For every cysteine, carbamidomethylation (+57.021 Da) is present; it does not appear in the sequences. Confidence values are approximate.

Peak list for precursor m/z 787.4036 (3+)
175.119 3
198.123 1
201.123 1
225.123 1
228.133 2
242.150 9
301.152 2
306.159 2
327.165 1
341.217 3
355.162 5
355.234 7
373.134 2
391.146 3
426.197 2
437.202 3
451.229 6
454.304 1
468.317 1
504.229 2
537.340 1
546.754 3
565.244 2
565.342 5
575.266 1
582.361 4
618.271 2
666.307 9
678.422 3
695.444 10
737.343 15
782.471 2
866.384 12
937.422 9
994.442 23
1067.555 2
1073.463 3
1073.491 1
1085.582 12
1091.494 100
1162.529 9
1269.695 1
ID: LQLLNISSTDIAPGAEATQMMR
Estimated confidence: almost certain
Next best: none
Mods: none
Elemental formula: C99H170N28O34S2
Theoretical neutral mass: 2359.1876 Da
Precursor error: +0.6 ppm
Intensity explained: 89%
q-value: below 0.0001
Source protein: AP-1 complex subunit gamma (SMACR_04465, A0A8S8ZWY4)
Measured neutral mass: 2359.189 Da
Residues the ladder does not order: L1-Q2, S8-D10, T18-Q19
Peak assignments:
m/z 1091.494: y10
m/z 994.442: y9
m/z 737.343: y6
m/z 1085.582: b10
m/z 866.384: y7
m/z 695.444: b6
m/z 937.422: y8
m/z 666.307: y5
m/z 1162.529: y11
m/z 242.150: b2
m/z 355.234: b3
m/z 355.162: int. PGAE
m/z 582.361: b5
m/z 175.119: y1
m/z 391.146: int. QMM
m/z 341.217: int. LLN
m/z 678.422: b6-NH3
m/z 437.202: y3
m/z 426.197: int. PGAEA
m/z 782.471: b7
m/z 228.133: int. LN
m/z 301.152: int. ATQ
m/z 306.159: y2
m/z 225.123: b2-NH3
m/z 468.317: b4
m/z 454.304: int. LLNI
m/z 1269.695: b12
m/z 1073.491: y10-H2O
m/z 201.123: int. IS

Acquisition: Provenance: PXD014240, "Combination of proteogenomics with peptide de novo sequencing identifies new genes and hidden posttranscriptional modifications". Organism of origin: Sordaria macrospora. Sample conditions: strain: R19027 (wild type); genotype: wild type; genome: PRJNA391581; material: mycelium; time: 7 days; medium: BMM liquid medium; method: trypsin digestion, pH 8. The enzyme used for digestion was trypsin.